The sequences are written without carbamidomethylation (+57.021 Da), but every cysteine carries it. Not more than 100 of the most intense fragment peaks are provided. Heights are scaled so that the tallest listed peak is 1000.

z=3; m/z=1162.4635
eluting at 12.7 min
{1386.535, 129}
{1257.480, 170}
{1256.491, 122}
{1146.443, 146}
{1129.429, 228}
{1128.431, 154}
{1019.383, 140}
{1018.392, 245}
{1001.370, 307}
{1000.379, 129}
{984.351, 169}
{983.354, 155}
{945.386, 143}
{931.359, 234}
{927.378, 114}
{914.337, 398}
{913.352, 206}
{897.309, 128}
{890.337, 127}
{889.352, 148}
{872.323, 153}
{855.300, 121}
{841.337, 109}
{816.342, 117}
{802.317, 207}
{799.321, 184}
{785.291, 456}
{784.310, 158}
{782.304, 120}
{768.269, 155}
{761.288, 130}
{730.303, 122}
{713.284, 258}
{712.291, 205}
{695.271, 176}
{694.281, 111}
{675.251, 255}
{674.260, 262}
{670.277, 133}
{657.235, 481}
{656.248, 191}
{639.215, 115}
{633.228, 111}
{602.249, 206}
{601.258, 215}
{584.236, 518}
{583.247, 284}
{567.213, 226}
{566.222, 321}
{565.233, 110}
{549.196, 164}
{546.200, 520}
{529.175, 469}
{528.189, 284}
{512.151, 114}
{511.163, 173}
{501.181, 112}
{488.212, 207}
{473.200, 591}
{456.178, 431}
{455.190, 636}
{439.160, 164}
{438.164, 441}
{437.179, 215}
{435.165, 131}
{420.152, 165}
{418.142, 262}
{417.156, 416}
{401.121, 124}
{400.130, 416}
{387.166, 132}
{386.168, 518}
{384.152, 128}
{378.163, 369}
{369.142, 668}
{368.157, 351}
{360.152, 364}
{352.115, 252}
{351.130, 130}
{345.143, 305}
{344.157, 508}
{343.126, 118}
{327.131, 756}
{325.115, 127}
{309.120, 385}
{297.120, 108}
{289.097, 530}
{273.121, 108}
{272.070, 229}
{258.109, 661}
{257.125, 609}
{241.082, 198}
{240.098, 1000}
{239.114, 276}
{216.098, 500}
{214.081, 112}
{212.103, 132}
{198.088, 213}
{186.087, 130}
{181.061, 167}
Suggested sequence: QQECQQESQQECQQESQQESQQESQQGSS - 90%
Formula: C130H205N45O64S2
Theoretical neutral mass: 3484.3611 Da
Error: +2.2 ppm
Matched intensity: 51%
Backbone bonds with an ion: 9 of 28
From protein: Protein S100-A16 (S100a16, Q9D708)
Protein positions: 96-124
Protein's organism: Mus musculus
Residues whose order the peaks leave open: Q10-Q25, Q26-S29
Marked peaks: 239.114 is b2-H2O, 240.098 is b2-NH3, 257.125 is b2, 273.121 is int QGS, 327.131 is int QES-H2O, 344.157 is int SQQ, 345.143 is int QES, 360.152 is y4-H2O, 368.157 is b3-H2O, 369.142 is b3-NH3, 378.163 is y4, 386.168 is b3, 400.130 is int QEC-H2O, 417.156 is int CQQ, 418.142 is int QEC, 473.200 is int QQES, 488.212 is y5-H2O, 528.189 is b4-H2O, 529.175 is b4-NH3, 546.200 is b4, 656.248 is b5-H2O, 657.235 is b5-NH3, 674.260 is b5, 784.310 is b6-H2O, 785.291 is b6-NH3, 802.317 is b6, 913.352 is b7-H2O, 914.337 is b7-NH3, 931.359 is b7, 1000.379 is b8-H2O, 1001.370 is b8-NH3, 1018.392 is b8, 1128.431 is b9-H2O, 1129.429 is b9-NH3, 1146.443 is b9, 1256.491 is b10-H2O, 1257.480 is b10-NH3, 1386.535 is b11-NH3

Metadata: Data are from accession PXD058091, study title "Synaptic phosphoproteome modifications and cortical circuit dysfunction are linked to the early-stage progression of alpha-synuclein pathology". Taxonomy: Mus musculus. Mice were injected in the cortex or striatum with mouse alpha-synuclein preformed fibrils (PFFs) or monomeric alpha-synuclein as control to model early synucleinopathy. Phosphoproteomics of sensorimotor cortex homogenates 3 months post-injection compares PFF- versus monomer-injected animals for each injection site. Sample conditions: strain: C57; material: sensorimotor cortex homogenate; treatment: alpha-synuclein preformed fibrils; time: 3 months post-injection; extract: phosphopeptide enrichment (PolyMAC). Protease: trypsin. Tandem mass spectra were obtained on Orbitrap Fusion Lumos by means of HCD fragmentation.